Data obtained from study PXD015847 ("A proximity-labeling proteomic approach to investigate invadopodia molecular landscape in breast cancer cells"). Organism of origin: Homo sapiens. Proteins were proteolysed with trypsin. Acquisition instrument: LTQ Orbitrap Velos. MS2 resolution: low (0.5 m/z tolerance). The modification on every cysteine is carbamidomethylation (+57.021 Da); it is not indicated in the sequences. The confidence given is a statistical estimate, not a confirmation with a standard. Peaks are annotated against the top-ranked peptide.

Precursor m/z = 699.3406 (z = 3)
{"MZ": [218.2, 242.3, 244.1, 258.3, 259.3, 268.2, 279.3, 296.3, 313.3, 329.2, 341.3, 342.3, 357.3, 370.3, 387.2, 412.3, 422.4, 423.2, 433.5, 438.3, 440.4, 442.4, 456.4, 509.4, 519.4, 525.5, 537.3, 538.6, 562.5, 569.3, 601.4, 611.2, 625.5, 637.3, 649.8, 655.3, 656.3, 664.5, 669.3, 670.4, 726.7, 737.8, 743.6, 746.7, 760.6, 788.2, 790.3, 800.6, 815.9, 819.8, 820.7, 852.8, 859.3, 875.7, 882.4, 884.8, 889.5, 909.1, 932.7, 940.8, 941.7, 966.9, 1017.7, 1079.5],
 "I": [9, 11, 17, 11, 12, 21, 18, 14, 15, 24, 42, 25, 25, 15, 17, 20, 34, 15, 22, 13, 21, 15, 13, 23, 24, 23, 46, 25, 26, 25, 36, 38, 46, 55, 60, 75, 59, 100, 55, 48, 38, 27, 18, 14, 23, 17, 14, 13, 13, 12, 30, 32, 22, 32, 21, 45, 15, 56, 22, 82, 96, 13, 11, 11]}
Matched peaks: 940.8 y16++; 884.8 y15++; 875.7 b15++; 329.2 b3; 519.4 y5; 509.4 y9++; 760.6 y7; 889.5 y8; 746.7 y13++; 819.8 y14++; 1079.5 b9; 1017.7 y9; 218.2 y2
Possible peptides: {"SKIEM[Oxidation]EETDKEQLTAEAK": "99%"}
Calculated mass: 2094.9991 Da | Precursor error: +0.4 ppm | Protein: TNFAIP3-interacting protein 1 (TNIP1, Q15025) | Residues: 372-389 | Species: Homo sapiens